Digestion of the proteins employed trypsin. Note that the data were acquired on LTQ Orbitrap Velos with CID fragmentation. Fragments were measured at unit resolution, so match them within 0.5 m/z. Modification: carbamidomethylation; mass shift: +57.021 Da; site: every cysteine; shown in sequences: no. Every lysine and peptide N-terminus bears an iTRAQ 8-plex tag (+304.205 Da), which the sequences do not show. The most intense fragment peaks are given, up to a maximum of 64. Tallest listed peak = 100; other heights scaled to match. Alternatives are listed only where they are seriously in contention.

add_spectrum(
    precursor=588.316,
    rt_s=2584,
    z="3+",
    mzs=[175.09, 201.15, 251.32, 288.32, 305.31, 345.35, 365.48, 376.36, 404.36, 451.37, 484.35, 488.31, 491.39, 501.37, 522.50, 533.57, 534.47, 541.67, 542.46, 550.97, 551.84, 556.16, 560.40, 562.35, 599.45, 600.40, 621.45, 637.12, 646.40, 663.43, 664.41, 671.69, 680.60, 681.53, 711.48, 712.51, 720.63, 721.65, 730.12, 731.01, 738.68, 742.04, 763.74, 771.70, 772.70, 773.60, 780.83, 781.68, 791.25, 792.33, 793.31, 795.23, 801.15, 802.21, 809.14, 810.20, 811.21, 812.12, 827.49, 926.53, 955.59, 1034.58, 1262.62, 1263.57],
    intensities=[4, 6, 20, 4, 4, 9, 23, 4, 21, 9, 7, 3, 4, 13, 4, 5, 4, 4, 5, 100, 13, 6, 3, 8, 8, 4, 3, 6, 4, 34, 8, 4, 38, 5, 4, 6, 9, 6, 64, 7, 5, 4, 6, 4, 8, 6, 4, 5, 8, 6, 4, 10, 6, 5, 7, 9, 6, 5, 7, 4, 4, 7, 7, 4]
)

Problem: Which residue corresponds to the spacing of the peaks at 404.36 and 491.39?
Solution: Peak-to-peak difference 87.03; matches serine (S), residue mass 87.03.

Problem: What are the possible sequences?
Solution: VSGDGAQDLDRGLR
How sure: secure, 99%
Other contenders: nothing close

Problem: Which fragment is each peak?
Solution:
m/z 175.09: y1
m/z 251.32: y4²⁺
m/z 288.32: y2
m/z 345.35: y3
m/z 365.48: y6²⁺
m/z 376.36: a1
m/z 404.36: b1
m/z 451.37: b7-H2O²⁺
m/z 484.35: y4-NH3
m/z 491.39: b2
m/z 501.37: y4
m/z 522.50: y9²⁺
m/z 550.97: y10²⁺
m/z 599.45: y11-H2O²⁺ or y5-NH3
m/z 637.12: y12²⁺
m/z 663.43: b4
m/z 664.41: b4 iso1
m/z 680.60: y13²⁺
m/z 711.48: y6-H2O
m/z 712.51: y6-NH3
m/z 720.63: b5
m/z 738.68: b12²⁺
m/z 795.23: b13²⁺
m/z 827.49: y7-NH3
m/z 955.59: y8-NH3
m/z 1034.58: b8
m/z 1262.62: b10
m/z 1263.57: b10 iso1

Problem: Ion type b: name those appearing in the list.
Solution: b1, b2, b4, b5, b8, b10, b12 and b13.